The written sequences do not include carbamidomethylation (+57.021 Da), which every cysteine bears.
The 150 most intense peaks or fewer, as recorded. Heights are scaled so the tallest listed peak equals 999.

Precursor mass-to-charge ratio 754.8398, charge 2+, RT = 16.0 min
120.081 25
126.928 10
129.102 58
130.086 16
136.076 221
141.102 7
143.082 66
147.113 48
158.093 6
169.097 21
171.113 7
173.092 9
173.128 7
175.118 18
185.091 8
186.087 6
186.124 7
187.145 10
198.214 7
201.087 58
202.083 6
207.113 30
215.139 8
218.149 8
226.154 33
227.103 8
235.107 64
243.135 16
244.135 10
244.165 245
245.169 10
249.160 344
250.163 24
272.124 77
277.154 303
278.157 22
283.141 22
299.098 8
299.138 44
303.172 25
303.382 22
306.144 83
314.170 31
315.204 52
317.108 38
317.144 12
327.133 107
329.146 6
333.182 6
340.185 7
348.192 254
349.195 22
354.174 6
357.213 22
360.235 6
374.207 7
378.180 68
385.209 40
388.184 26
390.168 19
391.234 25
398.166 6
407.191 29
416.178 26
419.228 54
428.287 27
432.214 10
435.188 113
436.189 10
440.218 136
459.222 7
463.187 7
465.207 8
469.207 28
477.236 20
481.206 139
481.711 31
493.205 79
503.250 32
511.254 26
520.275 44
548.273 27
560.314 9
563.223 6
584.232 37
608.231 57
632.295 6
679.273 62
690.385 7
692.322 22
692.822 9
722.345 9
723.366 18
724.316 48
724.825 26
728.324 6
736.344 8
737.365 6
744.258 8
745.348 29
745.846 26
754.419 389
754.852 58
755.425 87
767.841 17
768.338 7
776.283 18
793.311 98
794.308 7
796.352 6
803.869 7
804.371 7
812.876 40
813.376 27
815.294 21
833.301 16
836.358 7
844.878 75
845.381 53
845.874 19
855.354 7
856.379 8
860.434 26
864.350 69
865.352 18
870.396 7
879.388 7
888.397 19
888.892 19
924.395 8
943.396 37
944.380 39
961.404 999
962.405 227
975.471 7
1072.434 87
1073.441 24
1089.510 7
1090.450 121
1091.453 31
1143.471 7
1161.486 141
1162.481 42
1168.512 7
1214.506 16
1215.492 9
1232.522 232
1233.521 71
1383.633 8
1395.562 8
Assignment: IYAAEPANADDCAK
Probability: 99%
Chemical formula: C63H97N17O24S
Theoretical neutral mass: 1507.6613 Da
Intensity explained: 66%
Cleavages seen: 12 of 13
Protein's organism: Stylophora pistillata
Order taken from the database: I1-Y2
Explained peaks: 147.113 = y1; 218.149 = y2; 378.180 = y3; 493.205 = y4; 608.231 = y5; 679.273 = y6; 793.311 = y7; 864.350 = y8; 961.404 = y9; 481.206 = y9^2+; 1090.450 = y10; 1161.486 = y11; 1232.522 = y12; 277.154 = b2; 348.192 = b3; 419.228 = b4; 548.273 = b5; 129.102 = y1-18; 130.086 = y1-17; 776.283 = y7-17; 943.396 = y9-18; 944.380 = y9-17; 1072.434 = y10-18; 1143.471 = y11-18; 1214.506 = y12-18; 1215.492 = y12-17; 249.160 = a2; 391.234 = a4; 520.275 = a5; 141.102 = int PA-28; 143.082 = int AA; 158.093 = int AN-28; 169.097 = int PA; 173.092 = int AE-28; 186.087 = int AN; 201.087 = int AE; 207.113 = int YA-28; 227.103 = int EP; 235.107 = int YA; 272.124 = int AAE; 283.141 = int PAN; 306.144 = int YAA; 354.174 = int PANA; 435.188 = int YAAE; 469.207 = int PANAD; 584.232 = int PANADD; 136.076 = imm. Y; 250.163 = a2 M+1; 278.157 = b2 M+1; 349.195 = b3 M+1; 436.189 = int YAAE M+1; 481.711 = y9^2+ M+1; 794.308 = y7 M+1; 865.352 = y8 M+1; 962.405 = y9 M+1; 1073.441 = y10-18 M+1; 1091.453 = y10 M+1; 1162.481 = y11 M+1; 1233.521 = y12 M+1

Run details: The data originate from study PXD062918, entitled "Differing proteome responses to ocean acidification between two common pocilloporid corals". Species sampled: Stylophora pistillata. The sample: material: whole body tissue; treatment: seawater pCO2 ~940 ppm; time: 62 days; medium: seawater at 28 C; method: Q Exactive HF, label-free. Digestion enzyme: trypsin. Fragmentation mode: HCD.